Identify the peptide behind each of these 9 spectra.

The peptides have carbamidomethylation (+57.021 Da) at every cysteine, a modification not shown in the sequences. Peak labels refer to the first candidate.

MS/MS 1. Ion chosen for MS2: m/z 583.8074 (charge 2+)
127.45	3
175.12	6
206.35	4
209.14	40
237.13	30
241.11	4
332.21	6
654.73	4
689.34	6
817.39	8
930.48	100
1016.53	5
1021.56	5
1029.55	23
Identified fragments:
y1: 175.12
y5: 689.34
y6: 817.39
y7: 930.48
y8: 1029.55
b2: 237.13
b3-H2O: 332.21
a2: 209.14
Candidate: HVLQYHVDR
Probability: 0.99
Alternative assignments: -
Molecular formula: C52H79N17O14 | Calculated monoisotopic mass: 1165.5992 Da | Share of listed intensity explained: 90% | Backbone bonds with an ion: 5 of 8 | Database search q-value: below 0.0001

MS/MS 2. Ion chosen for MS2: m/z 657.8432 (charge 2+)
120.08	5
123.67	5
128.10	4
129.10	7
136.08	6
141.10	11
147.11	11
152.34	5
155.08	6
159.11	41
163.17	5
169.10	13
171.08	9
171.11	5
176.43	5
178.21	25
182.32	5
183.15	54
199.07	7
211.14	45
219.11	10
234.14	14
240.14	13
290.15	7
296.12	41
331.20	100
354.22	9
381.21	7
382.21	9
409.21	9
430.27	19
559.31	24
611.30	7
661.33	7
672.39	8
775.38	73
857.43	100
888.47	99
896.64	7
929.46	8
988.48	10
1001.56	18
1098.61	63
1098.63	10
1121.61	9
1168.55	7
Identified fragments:
y1: 147.11
y2: 234.14
y3: 331.20
y5: 559.31
y7: 775.38
y8: 888.47
y9: 1001.56
y10: 1098.61
y1-H2O: 129.10
b2-H2O: 199.07
b3-H2O: 296.12
b4-H2O: 409.21
internal PL-CO: 183.15
internal PL: 211.14
Candidate: ESPLLTDDIPSK
Probability: 0.99
Alternative assignments: -
Molecular formula: C57H95N13O22 | Calculated monoisotopic mass: 1313.6715 Da | Share of listed intensity explained: 59% | Backbone bonds with an ion: 8 of 11 | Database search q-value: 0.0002

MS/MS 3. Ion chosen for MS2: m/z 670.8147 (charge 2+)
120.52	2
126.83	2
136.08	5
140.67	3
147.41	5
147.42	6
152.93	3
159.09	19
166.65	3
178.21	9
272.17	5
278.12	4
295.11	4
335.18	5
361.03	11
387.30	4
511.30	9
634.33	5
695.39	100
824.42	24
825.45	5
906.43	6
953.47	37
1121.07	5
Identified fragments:
y5: 511.30
y7: 695.39
y8: 824.42
y9: 953.47
imm(W): 159.09
Candidate: GSGWEEPSPPAAR
Probability: 0.90
Alternative assignments: -
Molecular formula: C58H85N17O20 | Calculated monoisotopic mass: 1339.6157 Da | Share of listed intensity explained: 67% | Backbone bonds with an ion: 4 of 12 | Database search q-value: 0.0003

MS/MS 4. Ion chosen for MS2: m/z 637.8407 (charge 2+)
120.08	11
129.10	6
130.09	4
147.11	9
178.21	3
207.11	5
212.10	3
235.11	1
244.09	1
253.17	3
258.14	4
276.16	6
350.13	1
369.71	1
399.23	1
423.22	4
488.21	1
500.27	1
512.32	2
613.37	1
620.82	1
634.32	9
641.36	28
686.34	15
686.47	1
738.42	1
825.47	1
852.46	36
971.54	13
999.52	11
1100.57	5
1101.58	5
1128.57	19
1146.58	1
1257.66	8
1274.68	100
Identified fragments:
y1: 147.11
y2: 276.16
y3: 423.22
y5: 634.32
b3: 399.23
b4: 512.32
b5: 641.36
b6: 738.42
b6²⁺: 369.71
b7: 852.46
b8: 999.52
b8²⁺: 500.27
b9: 1128.57
y1-H2O: 129.10
y1-NH3: 130.09
y2-H2O: 258.14
b2-NH3: 253.17
a5: 613.37
a8: 971.54
a9: 1100.57
precursor: 1274.68
internal PN: 212.10
internal EPNF: 488.21
imm(F): 120.08
Candidate: IREIEPNFEK
Probability: 0.99
Alternative assignments: -
Molecular formula: C57H91N15O18 | Calculated monoisotopic mass: 1273.6667 Da | Share of listed intensity explained: 86% | Backbone bonds with an ion: 7 of 9 | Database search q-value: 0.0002

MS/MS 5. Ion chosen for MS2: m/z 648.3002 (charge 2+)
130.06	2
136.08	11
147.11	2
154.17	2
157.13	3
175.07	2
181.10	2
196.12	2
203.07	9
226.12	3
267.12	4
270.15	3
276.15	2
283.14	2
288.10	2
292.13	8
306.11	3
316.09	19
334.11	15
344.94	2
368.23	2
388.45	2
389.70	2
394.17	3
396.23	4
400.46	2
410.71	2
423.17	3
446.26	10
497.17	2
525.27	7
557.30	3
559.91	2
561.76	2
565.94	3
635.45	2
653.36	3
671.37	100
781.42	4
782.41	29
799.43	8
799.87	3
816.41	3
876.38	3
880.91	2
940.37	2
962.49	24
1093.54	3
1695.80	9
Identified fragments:
y1: 147.11
y2: 276.15
y4: 446.26
y6: 671.37
y7: 799.43
y8: 962.49
y9: 1093.54
b2: 203.07
b3: 334.11
b4: 497.17
y6-H2O: 653.36
y7-H2O: 781.42
y7-NH3: 782.41
b3-H2O: 316.09
a2: 175.07
a3: 306.11
internal QP: 226.12
internal YQ: 292.13
internal MYQ: 423.17
internal PQGLE: 525.27
imm(Y): 136.08
Candidate: DSMYQPQGLEK
Probability: 0.99
Alternative assignments: -
Molecular formula: C55H86N14O20S | Calculated monoisotopic mass: 1294.5864 Da | Share of listed intensity explained: 78% | Backbone bonds with an ion: 7 of 10 | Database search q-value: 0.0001

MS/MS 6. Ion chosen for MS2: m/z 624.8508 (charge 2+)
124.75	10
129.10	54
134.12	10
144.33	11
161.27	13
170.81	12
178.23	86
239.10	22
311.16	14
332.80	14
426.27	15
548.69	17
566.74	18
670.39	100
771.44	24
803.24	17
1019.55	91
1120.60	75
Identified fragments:
y6: 670.39
y7: 771.44
y9: 1019.55
y10: 1120.60
Candidate: KTTFTPISPTR
Probability: 0.90
Alternative assignments: -
Molecular formula: C56H93N15O17 | Calculated monoisotopic mass: 1247.6874 Da | Share of listed intensity explained: 48% | Backbone bonds with an ion: 4 of 10 | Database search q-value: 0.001

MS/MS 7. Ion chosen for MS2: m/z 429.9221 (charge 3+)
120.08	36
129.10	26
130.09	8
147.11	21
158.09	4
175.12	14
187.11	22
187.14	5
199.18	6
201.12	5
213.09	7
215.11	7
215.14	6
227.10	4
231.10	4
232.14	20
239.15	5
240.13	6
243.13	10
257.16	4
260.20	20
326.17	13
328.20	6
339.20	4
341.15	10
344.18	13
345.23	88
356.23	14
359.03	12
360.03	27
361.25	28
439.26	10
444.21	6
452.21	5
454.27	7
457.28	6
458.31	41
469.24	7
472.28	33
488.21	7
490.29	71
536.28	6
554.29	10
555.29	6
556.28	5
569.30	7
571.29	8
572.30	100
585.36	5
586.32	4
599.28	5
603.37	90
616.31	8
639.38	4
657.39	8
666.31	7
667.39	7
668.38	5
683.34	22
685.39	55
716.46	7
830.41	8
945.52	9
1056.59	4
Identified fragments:
y1: 147.11
y2: 260.20
y3: 361.25
y4: 490.29
y5: 603.37
y6: 716.46
b2: 257.16
b3: 356.23
b4: 457.28
b5: 572.30
b6: 685.39
y1-H2O: 129.10
y1-NH3: 130.09
y4-H2O: 472.28
y5-H2O: 585.36
b2-H2O: 239.15
b2-NH3: 240.13
b3-NH3: 339.20
b4-H2O: 439.26
b5-H2O: 554.29
a6: 657.39
internal TL-CO: 187.14
internal VT: 201.12
internal ET-H2O: 213.09
internal TL: 215.14
internal ET: 231.10
internal IE: 243.13
internal IET-H2O: 326.17
internal IET: 344.18
internal QVTD: 444.21
Candidate: KQVTDIIETLK
Probability: 0.99
Alternative assignments: -
Molecular formula: C57H102N14O19 | Calculated monoisotopic mass: 1286.7446 Da | Share of listed intensity explained: 58% | Backbone bonds with an ion: 9 of 10 | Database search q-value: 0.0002

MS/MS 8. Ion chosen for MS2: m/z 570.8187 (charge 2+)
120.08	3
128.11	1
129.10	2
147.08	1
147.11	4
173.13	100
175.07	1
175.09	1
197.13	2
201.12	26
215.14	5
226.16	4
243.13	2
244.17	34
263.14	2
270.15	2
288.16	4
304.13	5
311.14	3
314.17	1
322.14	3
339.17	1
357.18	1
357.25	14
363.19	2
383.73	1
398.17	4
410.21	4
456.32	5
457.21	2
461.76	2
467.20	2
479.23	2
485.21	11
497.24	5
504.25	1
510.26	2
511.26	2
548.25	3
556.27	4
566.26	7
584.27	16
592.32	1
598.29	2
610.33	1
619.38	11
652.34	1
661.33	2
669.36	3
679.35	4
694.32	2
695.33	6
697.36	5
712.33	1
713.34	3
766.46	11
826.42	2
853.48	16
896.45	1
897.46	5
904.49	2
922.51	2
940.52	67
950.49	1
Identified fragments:
y1: 147.11
y2: 244.17
y3: 357.25
y4: 456.32
y5: 619.38
y6: 766.46
y6²⁺: 383.73
y7: 853.48
y8: 940.52
b2: 201.12
b3: 288.16
y1-H2O: 129.10
y2-H2O: 226.16
y8-H2O: 922.51
y8-H2O²⁺: 461.76
b3-H2O: 270.15
b4-H2O: 357.18
b5-H2O: 504.25
a2: 173.13
internal SS-CO: 147.08
internal SS: 175.07
internal YV: 263.14
internal SSF-H2O: 304.13
internal FY: 311.14
internal SSF: 322.14
internal SFY: 398.17
internal FYV: 410.21
internal SSFY: 485.21
internal SFYV: 497.24
imm(F): 120.08
Candidate: SLSSFYVLPK
Probability: 0.99
Alternative assignments: -
Molecular formula: C55H85N11O15 | Calculated monoisotopic mass: 1139.6227 Da | Share of listed intensity explained: 78% | Backbone bonds with an ion: 8 of 9 | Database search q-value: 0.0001

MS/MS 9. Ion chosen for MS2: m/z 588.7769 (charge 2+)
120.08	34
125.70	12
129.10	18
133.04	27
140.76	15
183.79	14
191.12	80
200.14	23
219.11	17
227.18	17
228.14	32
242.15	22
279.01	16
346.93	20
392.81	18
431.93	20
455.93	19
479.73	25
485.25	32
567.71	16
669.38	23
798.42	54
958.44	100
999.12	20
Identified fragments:
y4: 485.25
y6: 669.38
y7: 798.42
y8: 958.44
y8²⁺: 479.73
b2: 219.11
y1-H2O: 129.10
a2: 191.12
imm(F): 120.08
imm(C(cam)): 133.04
Candidate: AFCEALHSNK
Probability: 0.90
Alternative assignments: -
Molecular formula: C50H77N15O16S | Calculated monoisotopic mass: 1175.5393 Da | Share of listed intensity explained: 61% | Backbone bonds with an ion: 4 of 9 | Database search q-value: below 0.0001

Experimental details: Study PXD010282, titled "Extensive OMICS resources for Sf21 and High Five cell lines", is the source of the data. The study covers Spodoptera frugiperda and Trichoplusia ni. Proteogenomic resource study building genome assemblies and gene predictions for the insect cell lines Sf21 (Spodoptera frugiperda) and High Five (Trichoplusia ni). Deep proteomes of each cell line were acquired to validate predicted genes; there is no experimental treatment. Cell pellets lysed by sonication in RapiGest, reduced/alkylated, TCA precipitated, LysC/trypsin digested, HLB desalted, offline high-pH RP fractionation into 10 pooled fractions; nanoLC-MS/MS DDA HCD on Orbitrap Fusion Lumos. Peptides were produced with trypsin as the protease. Processing: isotope clusters collapsed and converted to charge 1; other peaks left as measured.